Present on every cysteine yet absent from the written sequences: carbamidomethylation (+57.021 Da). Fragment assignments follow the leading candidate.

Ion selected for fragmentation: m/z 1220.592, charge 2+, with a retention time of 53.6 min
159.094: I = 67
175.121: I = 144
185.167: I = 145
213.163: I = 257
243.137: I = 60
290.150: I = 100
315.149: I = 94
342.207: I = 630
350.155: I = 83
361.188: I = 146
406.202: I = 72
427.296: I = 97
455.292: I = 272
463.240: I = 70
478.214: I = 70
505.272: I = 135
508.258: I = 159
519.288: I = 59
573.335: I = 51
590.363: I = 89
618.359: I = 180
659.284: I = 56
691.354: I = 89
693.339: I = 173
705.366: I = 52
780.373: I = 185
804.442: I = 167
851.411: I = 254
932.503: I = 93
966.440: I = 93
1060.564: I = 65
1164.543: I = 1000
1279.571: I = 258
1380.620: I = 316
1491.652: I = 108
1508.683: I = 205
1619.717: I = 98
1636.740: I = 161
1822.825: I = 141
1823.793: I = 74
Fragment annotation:
175.121	y1
290.150	y2
361.188	y3
508.258	y4
693.339	y6
780.373	y7
851.411	y8
966.440	y9
1164.543	y11
1279.571	y12
1380.620	y13
1508.683	y14
1636.740	y15
1822.825	y16
213.163	b2
342.207	b3
455.292	b4
618.359	b5
804.442	b6
932.503	b7
1060.564	b8
1491.652	y14-NH3
1619.717	y15-NH3
185.167	a2
427.296	a4
590.363	a5
243.137	internal-EI
315.149	internal-WQ
350.155	internal-YW
406.202	internal-EIY
463.240	internal-IYW
478.214	internal-YWQ
505.272	internal-VEIY
159.094	imm W
ID: LVEIYWQQTDPTDASGQFADR
Conf.: firm, 99%
Elemental formula: C108H158N28O37; Calculated mass: 2439.1343 Da; Matched intensity: 94%; Cleavages seen: 17 of 20; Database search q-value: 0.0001; Protein: Peptide methionine sulfoxide reductase MsrA (msrA, A0AAW9KD16); Organism: Carnobacterium maltaromaticum; Order taken from the database: L1-V2, P11-T12, G16-Q17

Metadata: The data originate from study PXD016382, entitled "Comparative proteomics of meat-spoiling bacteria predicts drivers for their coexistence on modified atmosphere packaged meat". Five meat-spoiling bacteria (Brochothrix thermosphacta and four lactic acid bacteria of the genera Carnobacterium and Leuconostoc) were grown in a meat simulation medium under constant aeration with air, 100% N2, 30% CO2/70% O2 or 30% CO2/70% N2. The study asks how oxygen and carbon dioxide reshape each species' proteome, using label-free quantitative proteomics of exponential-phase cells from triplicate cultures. Conditions of this sample: material: bacterial cells; medium: meat simulation medium; time: exponential growth phase. Proteins were subjected to digestion with trypsin. The instrument was Q Exactive HF-X, and the fragmentation method was HCD.